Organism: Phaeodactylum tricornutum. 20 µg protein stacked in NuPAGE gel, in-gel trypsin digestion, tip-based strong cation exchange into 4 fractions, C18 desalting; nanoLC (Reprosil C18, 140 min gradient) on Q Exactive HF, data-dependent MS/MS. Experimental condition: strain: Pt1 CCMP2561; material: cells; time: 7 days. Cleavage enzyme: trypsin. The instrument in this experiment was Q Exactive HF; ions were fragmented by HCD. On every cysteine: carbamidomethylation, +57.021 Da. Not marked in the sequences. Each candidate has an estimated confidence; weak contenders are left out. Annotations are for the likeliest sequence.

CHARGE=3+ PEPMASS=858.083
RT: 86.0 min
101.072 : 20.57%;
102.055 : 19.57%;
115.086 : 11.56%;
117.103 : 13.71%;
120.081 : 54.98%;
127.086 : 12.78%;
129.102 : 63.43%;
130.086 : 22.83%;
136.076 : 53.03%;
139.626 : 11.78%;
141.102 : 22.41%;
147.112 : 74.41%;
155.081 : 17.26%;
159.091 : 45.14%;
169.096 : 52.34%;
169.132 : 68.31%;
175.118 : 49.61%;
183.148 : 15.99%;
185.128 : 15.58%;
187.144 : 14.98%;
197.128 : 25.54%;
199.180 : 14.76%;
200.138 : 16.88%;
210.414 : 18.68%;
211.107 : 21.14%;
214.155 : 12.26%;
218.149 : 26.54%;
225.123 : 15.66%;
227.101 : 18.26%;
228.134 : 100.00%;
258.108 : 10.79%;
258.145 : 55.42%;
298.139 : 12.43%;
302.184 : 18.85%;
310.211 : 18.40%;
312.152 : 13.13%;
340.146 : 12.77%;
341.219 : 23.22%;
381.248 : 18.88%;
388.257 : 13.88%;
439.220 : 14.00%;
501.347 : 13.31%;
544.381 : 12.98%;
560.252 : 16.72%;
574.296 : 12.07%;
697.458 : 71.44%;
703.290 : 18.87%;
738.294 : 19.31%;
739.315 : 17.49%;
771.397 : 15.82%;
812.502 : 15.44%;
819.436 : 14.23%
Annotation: 147.112 = y1 +K, 218.149 = y2 +A, 388.257 = y4 +AV, 501.347 = y5 +L, 697.458 = y7 +PV, 812.502 = y8 +D, 169.096 = b2 +AP, 298.139 = b3 +E, 738.294 = b12(2+), 129.102 = y1-H2O, 130.086 = y1-NH3, 200.138 = y2-H2O, 141.102 = a2, 310.211 = int(PVL), 381.248 = int(PVLA), 101.072 = immonium Q, 102.055 = immonium E, 136.076 = immonium Y, 159.091 = immonium W
Sequences that fit:
1. APENDDERQYEQVWDPVLAVAK (probable, 90%)
Mods: none | Monoisotopic mass: 2571.2241 Da | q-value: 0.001 | Source protein: PHD-type domain-containing protein (PHATRDRAFT_43759, B7FTD3) | Protein positions: 208-229 | Observed mass: 2571.227 Da | Order taken from the database: A1-P2, N4-Q12, V13-W14, P16-V17, A19-V20